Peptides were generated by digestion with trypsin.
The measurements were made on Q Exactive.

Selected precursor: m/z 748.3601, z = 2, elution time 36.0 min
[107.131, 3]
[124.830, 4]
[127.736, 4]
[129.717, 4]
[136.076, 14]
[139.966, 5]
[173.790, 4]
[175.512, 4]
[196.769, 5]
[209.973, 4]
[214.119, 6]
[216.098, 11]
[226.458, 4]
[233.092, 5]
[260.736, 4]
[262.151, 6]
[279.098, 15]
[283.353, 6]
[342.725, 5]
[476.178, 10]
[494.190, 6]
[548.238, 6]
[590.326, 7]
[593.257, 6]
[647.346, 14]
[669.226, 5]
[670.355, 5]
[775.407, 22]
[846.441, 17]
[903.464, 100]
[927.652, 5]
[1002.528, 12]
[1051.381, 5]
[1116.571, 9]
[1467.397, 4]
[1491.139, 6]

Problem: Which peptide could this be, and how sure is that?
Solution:
1. YDTNVGAQGSQLSR (confidence 0.99)

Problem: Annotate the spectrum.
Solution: 262.151 = y2 | 590.326 = y5 | 647.346 = y6 | 775.407 = y7 | 846.441 = y8 | 903.464 = y9 | 1002.528 = y10 | 1116.571 = y11 | 279.098 = b2 | 494.190 = b4 | 593.257 = b5 | 476.178 = b4-H2O | 214.119 = NV internal | 216.098 = TN internal | 136.076 = imm Y

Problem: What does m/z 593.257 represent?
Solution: The peak at m/z 593.257 is the ion b5, which here means the first 5 residues (YDTNV), charge 1+.

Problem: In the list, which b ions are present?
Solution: b2, b4 and b5.

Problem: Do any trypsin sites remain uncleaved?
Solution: No site was missed.